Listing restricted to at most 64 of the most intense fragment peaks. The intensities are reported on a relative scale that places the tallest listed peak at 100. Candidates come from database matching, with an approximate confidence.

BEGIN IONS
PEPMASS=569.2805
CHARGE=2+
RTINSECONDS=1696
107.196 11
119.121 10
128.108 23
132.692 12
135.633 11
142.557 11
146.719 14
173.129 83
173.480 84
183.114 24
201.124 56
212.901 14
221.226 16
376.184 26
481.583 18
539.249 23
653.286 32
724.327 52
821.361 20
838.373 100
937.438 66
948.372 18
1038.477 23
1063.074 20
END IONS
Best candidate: VTVNANYGGDK [0.99]
PTMs: none | Monoisotopic mass: 1136.5462 Da | Error: +0.2 ppm | Intensity explained: 63% | Backbone bonds with an ion: 7 of 10 | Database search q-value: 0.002 | Protein match: KY-like immunoglobulin-like domain-containing protein (MEDL_2362, A0A8S3PSQ7) | Order not shown by the fragments: G8-K11
Assigned peaks:
m/z 173.129: a2
m/z 183.114: b2-H2O
m/z 201.124: b2
m/z 376.184: y4
m/z 539.249: y5
m/z 653.286: y6
m/z 724.327: y7
m/z 838.373: y8
m/z 937.438: y9
m/z 1038.477: y10

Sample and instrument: Organism of origin: Mytilus edulis. Gel bands reduced with DTT, alkylated with iodoacetic acid, trypsin digested; nano-LC on Acclaim PepMap C18, 3 h 2-35% acetonitrile gradient; Orbitrap Fusion, MS1 120,000 resolution, HCD MS2 at top speed. Proteins were subjected to digestion with trypsin. Data acquired on Orbitrap Fusion.